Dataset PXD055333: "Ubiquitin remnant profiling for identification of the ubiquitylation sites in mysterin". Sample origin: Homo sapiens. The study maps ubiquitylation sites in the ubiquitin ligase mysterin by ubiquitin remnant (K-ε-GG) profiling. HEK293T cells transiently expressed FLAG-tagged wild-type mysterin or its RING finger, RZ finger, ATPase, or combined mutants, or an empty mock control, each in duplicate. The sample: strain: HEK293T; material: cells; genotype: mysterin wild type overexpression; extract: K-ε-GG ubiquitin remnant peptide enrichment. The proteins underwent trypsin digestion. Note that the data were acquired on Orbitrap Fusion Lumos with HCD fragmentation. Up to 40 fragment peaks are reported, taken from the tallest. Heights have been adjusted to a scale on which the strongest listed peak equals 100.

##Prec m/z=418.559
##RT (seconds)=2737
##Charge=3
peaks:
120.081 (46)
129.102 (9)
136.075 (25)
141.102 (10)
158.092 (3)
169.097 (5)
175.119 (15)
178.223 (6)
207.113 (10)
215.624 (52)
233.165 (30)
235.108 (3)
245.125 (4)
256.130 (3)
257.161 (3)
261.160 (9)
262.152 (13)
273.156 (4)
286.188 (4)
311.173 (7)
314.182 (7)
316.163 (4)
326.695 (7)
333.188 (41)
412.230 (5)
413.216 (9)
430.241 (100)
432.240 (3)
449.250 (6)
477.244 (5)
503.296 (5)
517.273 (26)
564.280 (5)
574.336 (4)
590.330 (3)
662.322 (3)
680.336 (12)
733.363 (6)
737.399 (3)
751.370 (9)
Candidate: FLK[GG]AYSPASR
Confidence: firm
Chemical formula: C57H88N16O16 | Calculated monoisotopic mass: 1252.6564 Da | Intensity explained: 91% | Backbone bonds with an ion: 8 of 9 | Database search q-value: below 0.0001 | Species: Homo sapiens | Neutral mass: 1252.655 Da | Order not shown by the fragments: F1-L2
Annotation: 120.081 (immonium F), 136.075 (immonium Y), 141.102 (int. PA-CO), 158.092 (y1-NH3), 169.097 (int. PA), 175.119 (y1), 207.113 (y4-NH3++), 215.624 (y4++), 233.165 (a2), 235.108 (int. AY), 245.125 (y2-NH3), 256.130 (int. SPA), 261.160 (b2), 262.152 (y2), 286.188 (int. K[GG]A-CO), 314.182 (int. K[GG]A), 316.163 (y3-NH3), 333.188 (y3), 412.230 (y4-H2O), 413.216 (y4-NH3), 430.241 (y4), 477.244 (int. K[GG]AY), 503.296 (b3), 517.273 (y5), 564.280 (int. K[GG]AYS), 574.336 (b4), 590.330 (int. LK[GG]AY), 662.322 (y6-H2O), 680.336 (y6), 733.363 (y7-H2O), 737.399 (b5), 751.370 (y7)